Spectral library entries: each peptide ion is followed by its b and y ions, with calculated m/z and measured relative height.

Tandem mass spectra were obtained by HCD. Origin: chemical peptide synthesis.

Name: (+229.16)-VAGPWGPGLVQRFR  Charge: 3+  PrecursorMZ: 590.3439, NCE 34
• 175.1190 → 48 = y1
• 239.6479 → 2 = y3 2+
• 303.6772 → 4 = y4 2+
• 322.1874 → 16 = y2
• 329.2386 → 39 = b1
• 353.2114 → 7 = y5 2+
• 400.2757 → 23 = b2
• 409.7534 → 5 = y6 2+
• 438.2641 → 2 = y7 2+
• 457.2972 → 100 = b3
• 478.2885 → 51 = y3
• 486.7905 → 47 = y8 2+
• 515.3013 → 35 = y9 2+
• 554.3500 → 7 = b4
• 606.3470 → 9 = y4
• 608.3409 → 3 = y10 2+
• 656.8673 → 15 = y11 2+
• 685.3780 → 24 = y12 2+
• 705.4155 → 11 = y5
• 720.8966 → 66 = y13 2+
• 724.4222 → 25 = b12 2+
• 740.4293 → 34 = b5
• 797.4507 → 59 = b6
• 797.9564 → 19 = b13 2+
• 818.4995 → 2 = y6
• 875.5210 → 3 = y7
• 951.5250 → 11 = b8
• 972.5737 → 6 = y8
• 1029.5952 → 4 = y9
• 1064.6090 → 2 = b9
• 1163.6775 → 1 = b10

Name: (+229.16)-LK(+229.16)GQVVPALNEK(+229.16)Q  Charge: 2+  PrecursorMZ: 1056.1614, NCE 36
• 343.2543 → 16 = b1
• 504.3343 → 40 = y2
• 542.3682 → 15 = b6 2+
• 626.4131 → 6 = b8 2+
• 633.3769 → 15 = y3
• 682.9551 → 2 = b9 2+
• 700.5121 → 33 = b2
• 747.4199 → 25 = y4
• 757.5336 → 13 = b3
• 804.4979 → 3 = b11 2+
• 860.5039 → 13 = y5
• 885.0379 → 15 = y12 2+
• 885.5922 → 53 = b4
• 931.5410 → 4 = y6
• 983.1268 → 32 = b12 2+
• 984.6606 → 64 = b5
• 1028.5938 → 100 = y7
• 1083.7290 → 80 = b6
• 1127.6622 → 20 = y8
• 1226.7306 → 7 = y9
• 1251.8190 → 11 = b8
• 1364.9030 → 7 = b9
• 1411.8107 → 10 = y11
• 1478.9459 → 5 = b10
• 1607.9885 → 8 = b11

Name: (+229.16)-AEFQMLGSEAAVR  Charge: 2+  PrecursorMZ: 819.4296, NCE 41
• 175.1190 → 100 = y1
• 274.1874 → 10 = y2
• 301.2073 → 58 = b1
• 345.2245 → 11 = y3
• 416.2616 → 61 = y4
• 430.2499 → 88 = b2
• 545.3042 → 6 = y5
• 577.3184 → 32 = b3
• 632.3362 → 5 = y6
• 689.3577 → 19 = y7
• 705.3769 → 79 = b4
• 802.4418 → 12 = y8
• 836.4174 → 52 = b5
• 933.4822 → 13 = y9
• 949.5015 → 13 = b6
• 1006.5229 → 8 = b7
• 1061.5408 → 7 = y10
• 1093.5549 → 5 = b8
• 1208.6093 → 13 = y11
• 1222.5975 → 6 = b9
• 1293.6346 → 2 = b10
• 1337.6519 → 5 = y12
• 1364.6718 → 1 = b11

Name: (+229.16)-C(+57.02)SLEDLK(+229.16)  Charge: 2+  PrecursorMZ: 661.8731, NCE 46
• 376.2757 → 71 = y1
• 390.2009 → 100 = b1
• 477.2329 → 86 = b2
• 489.3598 → 77 = y2
• 590.3170 → 33 = b3
• 604.3867 → 20 = y3
• 719.3596 → 31 = b4
• 733.4293 → 10 = y4
• 834.3865 → 85 = b5
• 846.5134 → 4 = y5
• 933.5454 → 5 = y6
• 947.4705 → 5 = b6

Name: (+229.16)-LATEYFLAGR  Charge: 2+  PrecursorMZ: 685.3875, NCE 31
• 175.1190 → 91 = y1
• 232.1404 → 16 = y2
• 303.1775 → 22 = y3
• 343.2543 → 100 = b1
• 414.2914 → 51 = b2
• 416.2616 → 13 = y4
• 515.3391 → 16 = b3
• 563.3300 → 11 = y5
• 644.3817 → 58 = b4
• 726.3933 → 49 = y6
• 807.4450 → 59 = b5
• 855.4359 → 12 = y7
• 954.5134 → 56 = b6
• 956.4836 → 30 = y8
• 1027.5208 → 64 = y9
• 1067.5974 → 16 = b7
• 1138.6345 → 11 = b8
• 1195.6560 → 11 = b9

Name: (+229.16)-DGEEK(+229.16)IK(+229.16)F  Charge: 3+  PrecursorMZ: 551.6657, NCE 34
• 166.0863 → 3 = y1
• 345.1971 → 61 = b1
• 402.2186 → 6 = b2
• 497.3467 → 41 = y4 2+
• 509.2845 → 24 = b5 2+
• 523.3442 → 34 = y2
• 531.2612 → 28 = b3
• 561.8680 → 44 = y5 2+
• 565.8265 → 28 = b6 2+
• 626.3893 → 7 = y6 2+
• 636.4282 → 14 = y3
• 654.9000 → 100 = y7 2+
• 660.3038 → 25 = b4

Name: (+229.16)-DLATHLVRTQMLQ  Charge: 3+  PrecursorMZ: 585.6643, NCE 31
• 147.0764 → 100 = y1
• 260.1605 → 30 = y2
• 345.1971 → 11 = b1
• 384.2161 → 44 = b5 2+
• 440.7581 → 10 = b6 2+
• 458.2812 → 6 = b2
• 490.2923 → 16 = b7 2+
• 529.3184 → 16 = b3
• 563.3135 → 4 = y9 2+
• 568.3429 → 10 = b8 2+
• 618.8668 → 5 = b9 2+
• 630.3660 → 38 = b4
• 682.8960 → 71 = b10 2+
• 748.4163 → 88 = b11 2+
• 767.4249 → 4 = b5
• 776.4083 → 7 = y6
• 804.9583 → 49 = b12 2+
• 875.4767 → 25 = y7
• 988.5608 → 16 = y8

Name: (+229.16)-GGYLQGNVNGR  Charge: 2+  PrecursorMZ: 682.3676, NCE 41
• 175.1190 → 100 = y1
• 232.1404 → 10 = y2
• 287.1917 → 11 = b1
• 344.2131 → 16 = b2
• 346.1833 → 8 = y3
• 445.2518 → 8 = y4
• 507.2765 → 63 = b3
• 616.3162 → 15 = y6
• 620.3605 → 56 = b4
• 744.3748 → 10 = y7
• 748.4191 → 21 = b5
• 805.4406 → 22 = b6
• 857.4588 → 10 = y8
• 919.4835 → 30 = b7
• 1020.5221 → 4 = y9
• 1077.5436 → 9 = y10

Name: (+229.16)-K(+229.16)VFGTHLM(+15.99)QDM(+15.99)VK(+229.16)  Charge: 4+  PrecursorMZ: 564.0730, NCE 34
• 294.2177 → 2 = b1 2+
• 311.6934 → 1 = y3 2+
• 343.7519 → 2 = b2 2+
• 376.2757 → 40 = y1
• 376.9025 → 19 = b6 3+
• 414.5972 → 12 = b7 3+
• 417.2861 → 2 = b3 2+
• 433.2362 → 1 = y5 2+
• 445.7968 → 3 = b4 2+
• 463.6090 → 29 = b8 3+
• 475.3441 → 25 = y2
• 496.3207 → 24 = b5 2+
• 506.2952 → 10 = b9 3+
• 506.7539 → 4 = y6 2+
• 544.6375 → 36 = b10 3+
• 564.8502 → 100 = b6 2+
• 593.6493 → 7 = b11 3+
• 621.3922 → 19 = b7 2+
• 622.3796 → 13 = y3
• 694.9099 → 7 = b8 2+
• 737.4065 → 10 = y4
• 758.9391 → 1 = b9 2+
• 816.4526 → 2 = b10 2+
• 865.4651 → 6 = y5
• 991.6341 → 3 = b5

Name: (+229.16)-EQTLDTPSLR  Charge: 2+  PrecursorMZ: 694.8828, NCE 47
• 175.1190 → 100 = y1
• 288.2030 → 13 = y2
• 359.2128 → 71 = b1
• 375.2350 → 4 = y3
• 472.2878 → 26 = y4
• 487.2714 → 41 = b2
• 573.3355 → 49 = y5
• 588.3190 → 34 = b3
• 688.3624 → 2 = y6
• 701.4031 → 8 = b4
• 801.4465 → 1 = y7
• 816.4301 → 35 = b5
• 902.4942 → 1 = y8
• 917.4777 → 5 = b6
• 1014.5305 → 2 = b7
• 1030.5527 → 2 = y9

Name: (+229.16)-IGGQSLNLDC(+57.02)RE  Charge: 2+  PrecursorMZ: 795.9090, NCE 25
• 304.1616 → 1 = y2
• 343.2543 → 16 = b1
• 400.2757 → 4 = b2
• 457.2972 → 2 = b3
• 464.1922 → 100 = y3
• 579.2191 → 3 = y4
• 585.3558 → 4 = b4
• 672.3878 → 3 = b5
• 722.3824 → 12 = b11 2+
• 785.4719 → 5 = b6
• 806.3461 → 2 = y6
• 899.5148 → 4 = b7
• 919.4302 → 2 = y7
• 1006.4622 → 2 = y8
• 1012.5989 → 4 = b8
• 1127.6259 → 45 = b9
• 1191.5422 → 2 = y10
• 1248.5637 → 10 = y11

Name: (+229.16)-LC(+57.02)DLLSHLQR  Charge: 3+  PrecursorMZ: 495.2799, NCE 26
• 175.1190 → 8 = y1
• 277.1639 → 32 = y4 2+
• 303.1775 → 14 = y2
• 320.6799 → 45 = y5 2+
• 343.2543 → 3 = b1
• 377.2219 → 18 = y6 2+
• 416.2616 → 34 = y3
• 433.7640 → 46 = y7 2+
• 491.2774 → 1 = y8 2+
• 503.2849 → 5 = b2
• 534.7891 → 14 = b7 2+
• 553.3205 → 37 = y4
• 571.2928 → 2 = y9 2+
• 591.3311 → 8 = b8 2+
• 618.3119 → 96 = b3
• 640.3525 → 100 = y5
• 655.3604 → 9 = b9 2+
• 731.3959 → 82 = b4
• 753.4366 → 22 = y6
• 844.4800 → 22 = b5
• 931.5120 → 15 = b6

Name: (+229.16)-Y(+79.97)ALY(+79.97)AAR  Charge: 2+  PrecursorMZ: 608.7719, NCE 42
• 175.1190 → 100 = y1
• 246.1561 → 20 = y2
• 317.1932 → 24 = y3
• 473.1999 → 32 = b1
• 544.2370 → 41 = b2
• 657.3210 → 79 = b3
• 673.3069 → 8 = y5
• 744.3440 → 18 = y6
• 900.3507 → 28 = b4
• 971.3878 → 13 = b5
• 1042.4249 → 7 = b6

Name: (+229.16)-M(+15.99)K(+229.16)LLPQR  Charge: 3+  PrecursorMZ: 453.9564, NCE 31
• 175.1190 → 100 = y1
• 367.7354 → 10 = b2 2+
• 400.2303 → 30 = y3
• 424.2774 → 50 = b3 2+
• 480.8195 → 100 = b4 2+
• 492.3318 → 50 = y6 2+
• 513.3143 → 10 = y4
• 593.3751 → 30 = b6 2+
• 626.3984 → 20 = y5